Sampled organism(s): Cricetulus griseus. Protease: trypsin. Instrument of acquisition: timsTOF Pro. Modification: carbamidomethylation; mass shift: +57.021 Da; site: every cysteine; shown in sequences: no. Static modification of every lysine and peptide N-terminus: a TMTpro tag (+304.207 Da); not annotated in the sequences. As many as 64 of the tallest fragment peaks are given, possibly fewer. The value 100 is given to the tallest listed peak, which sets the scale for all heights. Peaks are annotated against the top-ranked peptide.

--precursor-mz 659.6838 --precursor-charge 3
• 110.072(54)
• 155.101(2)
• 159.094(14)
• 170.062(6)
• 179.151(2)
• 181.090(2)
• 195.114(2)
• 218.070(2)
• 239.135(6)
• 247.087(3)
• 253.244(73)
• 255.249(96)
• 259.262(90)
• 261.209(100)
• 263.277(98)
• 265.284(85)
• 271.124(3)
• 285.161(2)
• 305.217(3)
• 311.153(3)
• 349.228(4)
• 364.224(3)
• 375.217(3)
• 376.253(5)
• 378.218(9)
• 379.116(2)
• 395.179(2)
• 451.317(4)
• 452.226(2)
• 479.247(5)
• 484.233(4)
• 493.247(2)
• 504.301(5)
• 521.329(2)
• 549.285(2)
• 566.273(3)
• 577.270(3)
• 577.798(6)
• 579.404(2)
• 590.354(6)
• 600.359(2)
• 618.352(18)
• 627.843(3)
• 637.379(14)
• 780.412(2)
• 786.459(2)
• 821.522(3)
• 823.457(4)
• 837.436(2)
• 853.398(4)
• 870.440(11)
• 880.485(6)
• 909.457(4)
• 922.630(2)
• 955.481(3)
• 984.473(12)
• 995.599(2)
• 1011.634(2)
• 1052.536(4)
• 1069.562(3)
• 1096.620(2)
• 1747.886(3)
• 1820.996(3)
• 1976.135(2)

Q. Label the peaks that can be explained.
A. 110.072 is imm(H); 159.094 is imm(W); 376.253 is b1; 451.317 is y1; 484.233 is b6-NH3++; 504.301 is b2; 549.285 is b7++; 577.798 is b8++; 590.354 is a3; 618.352 is b3; 637.379 is y3; 823.457 is y4; 853.398 is b5-NH3; 870.440 is b5; 880.485 is y5; 984.473 is b6

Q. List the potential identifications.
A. AQNHDNLGWGEK (99%)

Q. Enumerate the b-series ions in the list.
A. b1, b2, b3, b5, b6, b7 and b8.